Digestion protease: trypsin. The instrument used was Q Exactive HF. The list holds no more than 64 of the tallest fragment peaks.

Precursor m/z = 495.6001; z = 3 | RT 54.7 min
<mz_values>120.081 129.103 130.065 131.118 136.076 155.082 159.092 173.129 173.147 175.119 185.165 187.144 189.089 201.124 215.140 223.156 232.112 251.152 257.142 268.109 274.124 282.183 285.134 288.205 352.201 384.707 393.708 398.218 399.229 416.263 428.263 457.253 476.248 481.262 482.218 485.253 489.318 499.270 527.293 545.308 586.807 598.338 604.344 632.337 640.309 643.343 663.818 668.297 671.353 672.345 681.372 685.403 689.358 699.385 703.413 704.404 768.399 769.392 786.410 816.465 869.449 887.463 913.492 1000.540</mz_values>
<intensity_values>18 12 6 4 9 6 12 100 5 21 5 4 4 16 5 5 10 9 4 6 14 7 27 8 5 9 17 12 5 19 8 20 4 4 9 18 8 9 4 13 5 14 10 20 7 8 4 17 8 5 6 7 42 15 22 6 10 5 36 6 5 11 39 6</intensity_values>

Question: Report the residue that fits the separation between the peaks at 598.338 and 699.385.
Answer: Measured gap 101.047 versus residue mass 101.048: a match to threonine (T).

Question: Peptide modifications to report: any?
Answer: The answer is no.

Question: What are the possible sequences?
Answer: SLFHITPGSEQIR (very strong)

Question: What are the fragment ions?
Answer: 175.119: y1 | 288.205: y2 | 416.263: y3 | 545.308: y4 | 632.337: y5 | 689.358: y6 | 786.410: y7 | 393.708: y7 2+ | 887.463: y8 | 1000.540: y9 | 201.124: b2 | 485.253: b4 | 598.338: b5 | 699.385: b6 | 399.229: y3-NH3 | 527.293: y4-H2O | 671.353: y6-H2O | 768.399: y7-H2O | 769.392: y7-NH3 | 384.707: y7-H2O 2+ | 869.449: y8-H2O | 681.372: b6-H2O | 173.129: a2 | 457.253: a4 | 155.082: int. PG | 187.144: int. IT-CO | 215.140: int. IT | 223.156: int. HI-CO | 251.152: int. HI | 257.142: int. FH-CO | 285.134: int. FH | 352.201: int. HIT | 398.218: int. LFH | 499.270: int. FHIT | 120.081: immonium F

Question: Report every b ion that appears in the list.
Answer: b2, b4, b5 and b6.

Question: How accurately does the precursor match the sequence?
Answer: m/z calculated: 495.6001. Resulting error: +0.1 ppm.

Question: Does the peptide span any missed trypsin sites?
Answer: None were missed.